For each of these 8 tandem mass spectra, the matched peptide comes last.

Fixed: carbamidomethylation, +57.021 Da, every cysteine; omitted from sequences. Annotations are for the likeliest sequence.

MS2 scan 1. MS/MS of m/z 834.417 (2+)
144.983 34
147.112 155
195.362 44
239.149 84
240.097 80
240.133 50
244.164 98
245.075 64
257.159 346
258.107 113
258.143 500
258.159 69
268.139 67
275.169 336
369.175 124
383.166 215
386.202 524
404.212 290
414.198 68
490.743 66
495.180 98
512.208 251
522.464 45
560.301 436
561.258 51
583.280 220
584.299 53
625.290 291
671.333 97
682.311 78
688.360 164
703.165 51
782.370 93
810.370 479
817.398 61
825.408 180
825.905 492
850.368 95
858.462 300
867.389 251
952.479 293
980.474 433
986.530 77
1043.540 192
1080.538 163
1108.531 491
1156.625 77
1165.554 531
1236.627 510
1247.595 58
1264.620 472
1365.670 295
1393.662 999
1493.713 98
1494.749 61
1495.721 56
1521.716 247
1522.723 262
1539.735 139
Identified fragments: y1 +K at 147.112, y2 +Q at 275.169, y3 +E at 404.212, y5 +GV at 560.301, y6 +Q at 688.360, y8 +GL at 858.462, y10 +GQ at 1043.540, y11 +L at 1156.625, b2 +[Gln->pyro-Glu]-QR at 268.139, b3 +D at 383.166, b4 +E at 512.208, b5 +L at 625.290, b6 +G at 682.311, b7 +Q at 810.370, b8 +G at 867.389, b9 +L at 980.474, b9^2 at 490.743, b10 +Q at 1108.531, b11 +G at 1165.554, b11^2 at 583.280, b12 +V at 1264.620, b13 +E at 1393.662, b14 +Q at 1521.716, y2-H2O at 257.159, y2-NH3 at 258.143, y3-H2O at 386.202, y6-NH3 at 671.333, b4-NH3 at 495.180, b8-NH3 at 850.368, b12-NH3 at 1247.595, a7 at 782.370, a9 at 952.479, a10 at 1080.538, a12 at 1236.627, a13 at 1365.670, precursor-H2O^2 at 825.408, precursor-NH3^2 at 825.905, int. EQ-H2O at 240.097, int. DE at 245.075, int. EQ at 258.107, int. QGVE at 414.198, b14 iso1 at 1522.723
Peptide: [Gln->pyro-Glu]-QRDELGQGLQGVEQK
Probability: 99%
Runners-up: none
Theoretical neutral mass: 1666.8275 Da; Taxon: Mus musculus

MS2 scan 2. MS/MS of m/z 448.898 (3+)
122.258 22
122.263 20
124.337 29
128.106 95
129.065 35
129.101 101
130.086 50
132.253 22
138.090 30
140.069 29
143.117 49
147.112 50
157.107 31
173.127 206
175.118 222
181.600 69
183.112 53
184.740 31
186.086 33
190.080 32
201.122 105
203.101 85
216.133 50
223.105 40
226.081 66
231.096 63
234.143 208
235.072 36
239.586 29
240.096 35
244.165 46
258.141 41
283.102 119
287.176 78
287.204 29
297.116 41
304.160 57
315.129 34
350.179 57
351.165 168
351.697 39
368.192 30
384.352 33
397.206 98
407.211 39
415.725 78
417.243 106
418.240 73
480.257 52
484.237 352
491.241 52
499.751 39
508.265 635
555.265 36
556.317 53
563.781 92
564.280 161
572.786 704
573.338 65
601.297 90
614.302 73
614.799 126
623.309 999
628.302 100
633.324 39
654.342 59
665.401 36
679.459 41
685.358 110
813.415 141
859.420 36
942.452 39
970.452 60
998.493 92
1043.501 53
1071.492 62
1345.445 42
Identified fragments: y1 +R at 175.118, y2 +E at 304.160, y3 +L at 417.243, y4 +R at 573.338, y4^2 at 287.176, y5^2 +E at 351.697, y6^2 +Q at 415.725, y8^2 +GQ at 508.265, y9^2 +E at 572.786, y10^2 +T at 623.309, b2 +VT at 201.122, y1-H2O at 157.107, y4-NH3 at 556.317, y5-NH3 at 685.358, y6-NH3 at 813.415, y6-NH3^2 at 407.211, y8-NH3 at 998.493, y8-NH3^2 at 499.751, y9-H2O^2 at 563.781, y10-H2O^2 at 614.302, y10-NH3^2 at 614.799, b2-H2O at 183.112, a2 at 173.127, int. GQ at 186.086, int. TE-CO at 203.101, int. TE at 231.096, int. EGQ-H2O at 297.116, int. EGQ at 315.129
Peptide: VTEGQQERLER
Probability: 99%
Runners-up: none
Theoretical neutral mass: 1343.6793 Da; Taxon: Mus musculus

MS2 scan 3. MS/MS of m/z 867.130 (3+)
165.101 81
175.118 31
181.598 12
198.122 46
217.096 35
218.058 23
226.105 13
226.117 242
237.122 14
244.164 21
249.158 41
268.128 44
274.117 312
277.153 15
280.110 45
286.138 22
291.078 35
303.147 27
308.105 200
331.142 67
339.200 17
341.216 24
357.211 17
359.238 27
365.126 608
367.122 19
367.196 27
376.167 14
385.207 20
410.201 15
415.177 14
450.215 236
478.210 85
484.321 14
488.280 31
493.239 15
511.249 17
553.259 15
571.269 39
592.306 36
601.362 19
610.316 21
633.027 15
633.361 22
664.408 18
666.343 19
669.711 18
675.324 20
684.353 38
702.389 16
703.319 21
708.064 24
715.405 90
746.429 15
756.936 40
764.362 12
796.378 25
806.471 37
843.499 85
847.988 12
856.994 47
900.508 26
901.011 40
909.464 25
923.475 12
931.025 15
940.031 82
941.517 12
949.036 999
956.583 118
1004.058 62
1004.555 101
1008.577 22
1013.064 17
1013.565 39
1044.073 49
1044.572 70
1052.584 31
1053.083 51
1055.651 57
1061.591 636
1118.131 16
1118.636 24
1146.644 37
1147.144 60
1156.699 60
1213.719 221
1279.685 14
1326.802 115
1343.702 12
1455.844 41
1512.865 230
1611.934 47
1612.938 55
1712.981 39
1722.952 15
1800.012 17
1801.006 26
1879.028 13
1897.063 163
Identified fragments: y1 +R at 175.118, y3 +LA at 359.238, y4 +E at 488.280, y5 +L at 601.362, y6 +N at 715.405, y7 +K at 843.499, y8 +L at 956.583, y9 +V at 1055.651, y10 +T at 1156.699, y11 +G at 1213.719, y12 +L at 1326.802, y13 +E at 1455.844, y14 +G at 1512.865, y14^2 at 756.936, y15 +V at 1611.934, y15^2 at 806.471, y16 +T at 1712.981, y16^2 at 856.994, y17 +S at 1800.012, y17^2 at 900.508, y18 +P at 1897.063, y18^2 at 949.036, y19^2 +Q at 1013.064, y20^2 +P at 1061.591, y21^2 +L at 1118.131, y22^2 +G at 1146.644, b2 +FC at 308.105, b3 +G at 365.126, b4 +L at 478.210, b6 +PQ at 703.319, y16-H2O^2 at 847.988, y18-H2O^2 at 940.031, y19-H2O^2 at 1004.058, y19-NH3^2 at 1004.555, y20-H2O^2 at 1052.584, y20-NH3^2 at 1053.083, a2 at 280.110, a4 at 450.215, a6 at 675.324, int. PQ-CO at 198.122, int. CG at 218.058, int. PQ at 226.117, int. PST-H2O at 268.128, int. PST at 286.138, int. CGL at 331.142, int. LPQ at 339.200, int. PSTV at 385.207, int. PQPS at 410.201, int. PQPST at 511.249, int. PSTVGE at 571.269, int. PQPSTV at 610.316, y17^2 iso1 at 901.011, y19^2 iso1 at 1013.565, y21^2 iso1 at 1118.636, y22^2 iso1 at 1147.144, y15 iso1 at 1612.938, y17 iso1 at 1801.006
Peptide: FCGLPQPSTVGELGTVLKNLELAR
Probability: 99%
Runners-up: none
Theoretical neutral mass: 2598.3840 Da; Taxon: Mus musculus

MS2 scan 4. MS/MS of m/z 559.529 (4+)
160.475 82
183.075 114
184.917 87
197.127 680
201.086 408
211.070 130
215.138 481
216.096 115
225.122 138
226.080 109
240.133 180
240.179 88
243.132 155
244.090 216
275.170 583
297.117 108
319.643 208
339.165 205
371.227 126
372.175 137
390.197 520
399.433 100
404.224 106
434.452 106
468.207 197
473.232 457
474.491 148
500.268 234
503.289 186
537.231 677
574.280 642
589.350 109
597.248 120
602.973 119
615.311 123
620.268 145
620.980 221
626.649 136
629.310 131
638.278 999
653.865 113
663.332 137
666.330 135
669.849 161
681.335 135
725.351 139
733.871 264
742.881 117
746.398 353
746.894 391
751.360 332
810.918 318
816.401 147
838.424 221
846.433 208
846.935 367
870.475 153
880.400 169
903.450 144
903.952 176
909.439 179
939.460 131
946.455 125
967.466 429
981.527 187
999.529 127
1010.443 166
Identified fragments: y3 +GAK at 275.170, y4 +D at 390.197, y5 +M[Oxidation] at 537.231, y6 +T at 638.278, y6^2 at 319.643, y7 +I at 751.360, y8 +E at 880.400, y14^2 at 810.918, b2 +EL at 243.132, b6^2 at 372.175, b12^2 at 742.881, y5-CH4SO at 473.232, y6-CH4SO at 574.280, y6-H2O at 620.268, y8-CH4SO at 816.401, y12-H2O^2 at 681.335, b2-H2O at 225.122, b3-H2O at 339.165, b4-H2O at 468.207, b5-H2O at 597.248, b7-H2O at 838.424, b8-H2O at 967.466, b12-H2O^2 at 733.871, a2 at 215.138, int. NE-CO at 216.096, int. NE-H2O at 226.080, int. NE at 244.090, int. EKL at 371.227, int. EEKL at 500.268
Peptide: ELNEEKLEKLEEITM[Oxidation]DGAK
Probability: 99%
Runners-up: none
Theoretical neutral mass: 2234.0988 Da; Taxon: Mus musculus

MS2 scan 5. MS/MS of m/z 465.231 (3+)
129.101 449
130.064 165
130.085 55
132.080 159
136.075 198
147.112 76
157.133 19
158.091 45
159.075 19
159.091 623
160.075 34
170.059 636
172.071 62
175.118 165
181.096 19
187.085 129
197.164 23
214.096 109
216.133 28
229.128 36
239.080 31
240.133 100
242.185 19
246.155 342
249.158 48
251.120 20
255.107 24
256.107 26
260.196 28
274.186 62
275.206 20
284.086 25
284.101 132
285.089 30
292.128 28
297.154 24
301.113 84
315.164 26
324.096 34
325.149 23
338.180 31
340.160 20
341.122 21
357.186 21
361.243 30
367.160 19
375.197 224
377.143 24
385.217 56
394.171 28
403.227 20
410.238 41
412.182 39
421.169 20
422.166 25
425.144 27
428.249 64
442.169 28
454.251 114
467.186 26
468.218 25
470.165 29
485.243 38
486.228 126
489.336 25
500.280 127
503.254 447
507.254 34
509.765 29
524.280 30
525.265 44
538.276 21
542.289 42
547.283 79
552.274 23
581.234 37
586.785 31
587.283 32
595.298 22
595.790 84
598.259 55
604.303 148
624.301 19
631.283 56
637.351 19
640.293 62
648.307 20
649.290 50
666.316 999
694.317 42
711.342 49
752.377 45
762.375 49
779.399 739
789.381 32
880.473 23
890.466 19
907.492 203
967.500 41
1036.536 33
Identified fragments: y1 +R at 175.118, y2 +A at 246.155, y3 +E at 375.197, y4 +Q at 503.254, y5 +Y at 666.316, y6 +L at 779.399, y7 +K at 907.492, y7^2 at 454.251, y8 +E at 1036.536, y9^2 +G at 547.283, y10^2 +N at 604.303, y1-NH3 at 158.091, y2-NH3 at 229.128, y3-H2O at 357.186, y4-H2O at 485.243, y4-NH3 at 486.228, y5-H2O at 648.307, y5-NH3 at 649.290, y5-NH3^2 at 325.149, y6-NH3 at 762.375, y7-NH3 at 890.466, y8-H2O^2 at 509.765, y9-H2O^2 at 538.276, y10-H2O^2 at 595.298, y10-NH3^2 at 595.790, b2-NH3 at 284.101, b3-NH3 at 341.122, b4-NH3 at 470.165, b5-NH3 at 598.259, b6-NH3 at 711.342, int. NG at 172.071, int. KL at 242.185, int. YQ at 292.128, int. GEK-H2O at 297.154, int. NGE at 301.113, int. GEK at 315.164, int. YQE at 421.169, int. GEKL at 428.249, imm(Y) at 136.075, imm(W) at 159.091
Peptide: WNGEKLYQEAR
Probability: 99%
Runners-up: none
Theoretical neutral mass: 1392.6786 Da; Taxon: Mus musculus

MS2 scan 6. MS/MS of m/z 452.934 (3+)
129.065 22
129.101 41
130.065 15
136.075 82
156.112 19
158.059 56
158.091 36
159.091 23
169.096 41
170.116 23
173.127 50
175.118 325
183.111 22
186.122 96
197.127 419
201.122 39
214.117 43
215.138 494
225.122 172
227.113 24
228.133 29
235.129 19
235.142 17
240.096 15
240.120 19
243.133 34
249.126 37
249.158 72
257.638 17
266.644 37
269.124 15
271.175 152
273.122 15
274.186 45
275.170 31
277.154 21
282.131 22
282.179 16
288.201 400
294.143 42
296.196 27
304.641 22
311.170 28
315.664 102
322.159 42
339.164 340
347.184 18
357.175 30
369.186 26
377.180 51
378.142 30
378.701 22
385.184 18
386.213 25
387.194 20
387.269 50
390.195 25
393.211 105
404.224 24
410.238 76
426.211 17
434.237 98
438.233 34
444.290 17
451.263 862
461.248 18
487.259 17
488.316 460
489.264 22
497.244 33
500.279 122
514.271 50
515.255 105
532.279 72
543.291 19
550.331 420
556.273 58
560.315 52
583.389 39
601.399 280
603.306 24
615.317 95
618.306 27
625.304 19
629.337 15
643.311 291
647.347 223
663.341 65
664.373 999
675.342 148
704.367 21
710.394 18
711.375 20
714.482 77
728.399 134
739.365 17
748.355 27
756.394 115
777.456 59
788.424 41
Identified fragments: y1 +R at 175.118, y2 +L at 288.201, y3 +V at 387.269, y4 +T at 488.316, y5 +I at 601.399, y6 +L at 714.482, b3 +ERT at 387.194, b4 +Q at 515.255, b5 +Q at 643.311, b5^2 at 322.159, b6 +L at 756.394, b6^2 at 378.701, y1-NH3 at 158.091, y2-NH3 at 271.175, y5-H2O at 583.389, b2-NH3 at 269.124, b3-H2O at 369.186, b4-H2O at 497.244, b4-H2O^2 at 249.126, b5-H2O at 625.304, b6-NH3 at 739.365, a4 at 487.259, a5 at 615.317, a6 at 728.399, int. RTQ at 386.213, int. RTQQ at 514.271
Peptide: ERTQQLITVLR
Probability: 99%
Runners-up: none
Theoretical neutral mass: 1355.7885 Da; Taxon: Mus musculus

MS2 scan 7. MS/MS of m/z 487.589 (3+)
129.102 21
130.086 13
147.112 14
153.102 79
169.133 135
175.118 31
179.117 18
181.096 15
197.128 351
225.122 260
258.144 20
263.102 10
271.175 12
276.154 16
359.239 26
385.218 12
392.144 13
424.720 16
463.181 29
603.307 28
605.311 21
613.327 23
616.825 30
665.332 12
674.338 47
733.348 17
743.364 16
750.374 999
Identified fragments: y1 +K at 147.112, y2 +E at 276.154, y5 +DTI at 605.311, y7^2 +DK at 424.720, y10^2 +LRD at 616.825, y11^2 +D at 674.338, b5 at 613.327, y1-H2O at 129.102, y1-NH3 at 130.086, y2-H2O at 258.144, y11-H2O^2 at 665.332
Peptide: LDLRDDKDTIEK
Probability: 90%
Runners-up: none
Theoretical neutral mass: 1459.7518 Da

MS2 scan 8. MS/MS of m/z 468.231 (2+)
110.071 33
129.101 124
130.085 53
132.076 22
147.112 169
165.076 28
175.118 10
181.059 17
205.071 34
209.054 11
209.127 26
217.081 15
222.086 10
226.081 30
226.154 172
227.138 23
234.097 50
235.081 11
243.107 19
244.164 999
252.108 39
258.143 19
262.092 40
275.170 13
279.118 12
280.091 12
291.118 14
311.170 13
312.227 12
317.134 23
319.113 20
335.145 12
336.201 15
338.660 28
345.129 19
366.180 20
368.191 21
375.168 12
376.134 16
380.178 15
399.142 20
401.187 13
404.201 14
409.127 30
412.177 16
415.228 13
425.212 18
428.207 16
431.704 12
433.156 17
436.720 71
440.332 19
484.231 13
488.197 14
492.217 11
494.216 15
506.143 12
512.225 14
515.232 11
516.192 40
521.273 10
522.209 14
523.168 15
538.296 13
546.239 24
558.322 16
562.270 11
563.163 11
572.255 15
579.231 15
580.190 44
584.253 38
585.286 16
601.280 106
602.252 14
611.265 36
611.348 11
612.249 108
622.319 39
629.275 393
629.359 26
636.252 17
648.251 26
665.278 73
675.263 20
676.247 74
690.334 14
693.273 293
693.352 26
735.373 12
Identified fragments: y1 +K at 147.112, y2 +Q at 275.170, y4 +M[Oxidation]V at 521.273, y5 +T at 622.319, y6 +A at 693.352, b2 +NQ at 243.107, y1-H2O at 129.101, y1-NH3 at 130.085, y2-NH3 at 258.143, y5-CH4SO at 558.322, y6-CH4SO at 629.359, b2-NH3 at 226.081
Peptide: NQATM[Oxidation]VQK
Probability: 90%
Runners-up: none
Theoretical neutral mass: 934.4542 Da; Taxon: Mus musculus

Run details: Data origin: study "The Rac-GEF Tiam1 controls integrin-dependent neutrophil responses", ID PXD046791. Sample origin: Mus musculus. The study asks how the Rac-GEF Tiam1 controls neutrophil adhesion, migration and effector responses. Proteins binding nucleotide-free GST-Rac1-G15A were pulled down from fMLP-stimulated wild type and Tiam1 knockout mouse neutrophils and identified by mass spectrometry. Peptides were generated by digestion with trypsin. MS instrument: Orbitrap Fusion Lumos | fragmentation: HCD.